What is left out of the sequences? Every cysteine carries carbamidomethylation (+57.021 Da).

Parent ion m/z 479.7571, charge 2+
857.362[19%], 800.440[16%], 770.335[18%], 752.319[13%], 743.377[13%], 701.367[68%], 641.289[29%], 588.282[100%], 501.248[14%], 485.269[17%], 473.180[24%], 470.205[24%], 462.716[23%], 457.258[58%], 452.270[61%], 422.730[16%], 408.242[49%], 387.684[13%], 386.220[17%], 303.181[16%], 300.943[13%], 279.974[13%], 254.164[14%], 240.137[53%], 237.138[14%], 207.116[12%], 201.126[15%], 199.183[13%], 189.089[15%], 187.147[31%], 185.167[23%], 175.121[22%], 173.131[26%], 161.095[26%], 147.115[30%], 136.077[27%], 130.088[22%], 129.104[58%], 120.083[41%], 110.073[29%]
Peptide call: GTVISDNPR (very high, 99%)
Modified residues: none; Elemental formula: C39H67N13O15; Monoisotopic mass: 957.4880 Da; Precursor mass error: +12.2 ppm; Intensity explained: 27%; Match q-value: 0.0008; From protein: Alanine--tRNA ligase (alaS, A0A1D2KAI1); Species: Brochothrix thermosphacta; Neutral mass: 957.500 Da; Specificity: one end was not made by the enzyme
Explained peaks: 175.12 (y1) | 240.14 (b3-H2O) | 254.16 (y2-H2O) | 386.22 (y3) | 501.25 (y4) | 588.28 (y5) | 701.37 (y6) | 800.44 (y7)

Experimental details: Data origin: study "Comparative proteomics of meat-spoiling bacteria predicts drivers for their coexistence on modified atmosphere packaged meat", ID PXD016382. Recorded for this sample: material: bacterial cells; medium: meat simulation medium; time: exponential growth phase. The proteins had been digested by trypsin. Spectra from Q Exactive HF-X, fragmentation method HCD.